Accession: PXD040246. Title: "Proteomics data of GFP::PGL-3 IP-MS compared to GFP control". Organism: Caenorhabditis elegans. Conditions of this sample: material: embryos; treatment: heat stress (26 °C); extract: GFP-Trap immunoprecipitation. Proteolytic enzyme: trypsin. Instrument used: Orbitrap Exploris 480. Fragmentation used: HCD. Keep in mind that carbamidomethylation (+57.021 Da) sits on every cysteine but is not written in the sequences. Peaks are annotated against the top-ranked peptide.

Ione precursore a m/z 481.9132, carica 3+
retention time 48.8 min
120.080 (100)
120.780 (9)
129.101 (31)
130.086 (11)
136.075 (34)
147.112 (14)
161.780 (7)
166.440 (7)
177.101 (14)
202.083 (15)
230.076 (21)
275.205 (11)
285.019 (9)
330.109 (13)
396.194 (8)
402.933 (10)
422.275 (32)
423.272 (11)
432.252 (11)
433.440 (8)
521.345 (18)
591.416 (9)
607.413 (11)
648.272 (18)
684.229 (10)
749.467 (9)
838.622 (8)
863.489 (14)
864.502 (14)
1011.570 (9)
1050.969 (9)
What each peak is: {"147.112": "y1 +K", "275.205": "y2 +K", "422.275": "y3 +F", "521.345": "y4 +V", "863.489": "y7 +DNL", "432.252": "y7²⁺", "230.076": "b2 +ND", "129.101": "y1-H2O", "130.086": "y1-NH3", "202.083": "a2", "120.080": "immonium F"}
Proposed peptides:
#1 NDGFFDNLVFKK (prob. 99%)
Monoisotopic mass: 1442.7194 Da
Precursor error: -1.1 ppm
Intensity explained: 55%
Bonds covered: 6 of 11
Organism: Caenorhabditis elegans
Precursor neutral mass: 1442.718 Da